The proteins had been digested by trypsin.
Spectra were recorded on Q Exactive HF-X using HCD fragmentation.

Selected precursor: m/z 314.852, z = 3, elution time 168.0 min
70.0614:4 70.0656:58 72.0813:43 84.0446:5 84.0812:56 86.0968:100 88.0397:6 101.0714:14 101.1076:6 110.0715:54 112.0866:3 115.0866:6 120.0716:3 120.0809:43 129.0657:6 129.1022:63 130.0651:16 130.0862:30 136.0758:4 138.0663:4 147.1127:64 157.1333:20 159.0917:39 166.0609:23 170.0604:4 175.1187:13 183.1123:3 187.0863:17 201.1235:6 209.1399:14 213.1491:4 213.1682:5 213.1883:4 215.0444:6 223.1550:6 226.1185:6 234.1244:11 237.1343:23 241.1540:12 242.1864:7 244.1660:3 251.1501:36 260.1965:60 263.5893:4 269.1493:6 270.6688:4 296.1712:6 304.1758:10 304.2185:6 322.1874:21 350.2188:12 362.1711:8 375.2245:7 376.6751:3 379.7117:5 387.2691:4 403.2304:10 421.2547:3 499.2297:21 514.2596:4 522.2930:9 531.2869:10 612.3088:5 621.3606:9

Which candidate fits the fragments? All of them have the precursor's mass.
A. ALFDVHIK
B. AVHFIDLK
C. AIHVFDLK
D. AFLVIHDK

C - AIHVFDLK.

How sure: 0.99
Peak identities: 147.1127 is y_1, 260.1965 is y_2, 375.2245 is y_3, 522.2930 is y_4, 621.3606 is y_5, 379.7117 is y_6^2, 322.1874 is b_3, 421.2547 is b_4, 129.1022 is y_1-H2O, 130.0862 is y_1-NH3, 242.1864 is y_2-H2O, 304.1758 is b_3-H2O, 157.1333 is a_2, 209.1399 is HV-CO internal, 223.1550 is IH-CO internal, 237.1343 is HV internal, 251.1501 is IH internal, 350.2188 is IHV internal, 362.1711 is VFD internal, 499.2297 is HVFD internal, 72.0813 is imm. V, 84.0812 is imm. K-NH3, 86.0968 is imm. L/I, 88.0397 is imm. D, 101.1076 is imm. K, 110.0715 is imm. H, 120.0809 is imm. F